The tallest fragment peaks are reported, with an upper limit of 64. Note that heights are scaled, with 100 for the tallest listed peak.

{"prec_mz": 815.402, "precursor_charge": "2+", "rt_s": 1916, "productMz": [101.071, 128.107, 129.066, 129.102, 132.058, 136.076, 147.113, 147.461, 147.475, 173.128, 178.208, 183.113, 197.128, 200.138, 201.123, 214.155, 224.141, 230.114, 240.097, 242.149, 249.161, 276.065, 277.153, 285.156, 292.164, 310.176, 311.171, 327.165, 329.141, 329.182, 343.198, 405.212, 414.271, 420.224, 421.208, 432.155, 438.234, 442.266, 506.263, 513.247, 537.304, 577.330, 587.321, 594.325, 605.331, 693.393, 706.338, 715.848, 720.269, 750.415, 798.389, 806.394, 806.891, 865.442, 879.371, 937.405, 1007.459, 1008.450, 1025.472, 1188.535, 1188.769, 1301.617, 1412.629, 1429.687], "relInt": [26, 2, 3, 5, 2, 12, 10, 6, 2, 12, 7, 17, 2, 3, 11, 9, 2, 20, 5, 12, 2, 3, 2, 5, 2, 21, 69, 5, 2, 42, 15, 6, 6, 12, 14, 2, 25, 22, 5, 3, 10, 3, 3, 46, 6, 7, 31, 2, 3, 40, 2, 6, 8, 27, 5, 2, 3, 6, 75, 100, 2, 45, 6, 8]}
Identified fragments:
- Imm-Q, 101.071
- y1-H2O, 129.102
- Imm-Y, 136.076
- y1, 147.113
- a2, 173.128
- b2-H2O, 183.113
- b2, 201.123
- internal QL-CO, 214.155
- internal TQ, 230.114
- internal QL, 242.149
- internal LY-CO, 249.161
- internal C[+57.0215]D, 276.065
- internal LY, 277.153
- internal GVQ, 285.156
- y2-H2O, 292.164
- y2, 310.176
- b3-H2O, 311.171
- internal DGVG, 329.141
- b3, 329.182
- internal TQL, 343.198
- internal QLY, 405.212
- a4, 414.271
- y3-H2O, 420.224
- y3-NH3, 421.208
- internal C[+57.0215]DGV, 432.155
- y3, 438.234
- b4, 442.266
- internal TQLY, 506.263
- y4, 537.304
- a5, 577.330
- b5-H2O, 587.321
- y5, 594.325
- b5, 605.331
- y6, 693.393
- y12-H2O++, 706.338
- y7, 750.415
- parent-H2O++, 806.394
- parent-NH3++, 806.891
- y8, 865.442
- b8, 937.405
- y9-H2O, 1007.459
- y9-NH3, 1008.450
- y9, 1025.472
- y10, 1188.535
- y11, 1301.617
- y12, 1429.687
Possible peptides: {"VTQLYC[+57.0215]DGVGVQYK": "99%"}
Molecular formula: C72H112N18O23S; Calculated mass: 1628.7868 Da; Explained intensity: 93%; Cleavages seen: 12 of 13; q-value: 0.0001; Measured neutral mass: 1628.789 Da; Order not fixed by the main ion series: V1-T2

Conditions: MS/MS on Orbitrap Fusion ETD, fragmentation by HCD. Origin: chemical peptide synthesis.